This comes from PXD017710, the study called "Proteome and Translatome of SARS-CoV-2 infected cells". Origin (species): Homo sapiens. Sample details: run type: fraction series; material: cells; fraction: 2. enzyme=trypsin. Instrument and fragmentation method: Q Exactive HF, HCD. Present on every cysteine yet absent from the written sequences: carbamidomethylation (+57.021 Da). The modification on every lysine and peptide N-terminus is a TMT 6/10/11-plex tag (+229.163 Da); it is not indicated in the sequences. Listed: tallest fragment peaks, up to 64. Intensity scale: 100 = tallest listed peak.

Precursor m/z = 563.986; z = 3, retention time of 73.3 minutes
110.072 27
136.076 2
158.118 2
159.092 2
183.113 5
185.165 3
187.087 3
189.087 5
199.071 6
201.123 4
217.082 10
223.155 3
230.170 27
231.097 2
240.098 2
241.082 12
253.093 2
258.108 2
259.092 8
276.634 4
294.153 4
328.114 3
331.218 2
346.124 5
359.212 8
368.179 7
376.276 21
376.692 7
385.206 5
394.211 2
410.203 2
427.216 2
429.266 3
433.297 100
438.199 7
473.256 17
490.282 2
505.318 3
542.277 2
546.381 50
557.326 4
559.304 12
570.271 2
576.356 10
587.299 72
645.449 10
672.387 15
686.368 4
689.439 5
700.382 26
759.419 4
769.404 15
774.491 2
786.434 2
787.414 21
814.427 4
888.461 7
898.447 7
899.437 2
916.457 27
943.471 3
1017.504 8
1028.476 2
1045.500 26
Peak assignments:
376.28 y1 +K
433.30 y2 +G
546.38 y3 +L
645.45 y4 +V
774.49 y5 +E
359.21 b1 +E
473.26 b2 +N
587.30 b3 +N
700.38 b4 +L
787.41 b5 +S
916.46 b6 +E
1045.50 b7 +E
570.27 b3-NH3
769.40 b5-H2O
898.45 b6-H2O
899.44 b6-NH3
1028.48 b7-NH3
331.22 a1
559.30 a3
672.39 a4
759.42 a5
888.46 a6
1017.50 a7
183.11 internal LS-H2O
189.09 internal SE-CO
199.07 internal SE-H2O
201.12 internal LS
217.08 internal SE
231.10 internal EE-CO
241.08 internal EE-H2O
259.09 internal EE
328.11 internal SEE-H2O
346.12 internal SEE
230.17 cleaved tag
First choice: ENNLSEEVLGK
How sure: 99%
Modifications: only the fixed ones; Calculated monoisotopic mass: 1688.9351 Da; Share of listed intensity explained: 81%; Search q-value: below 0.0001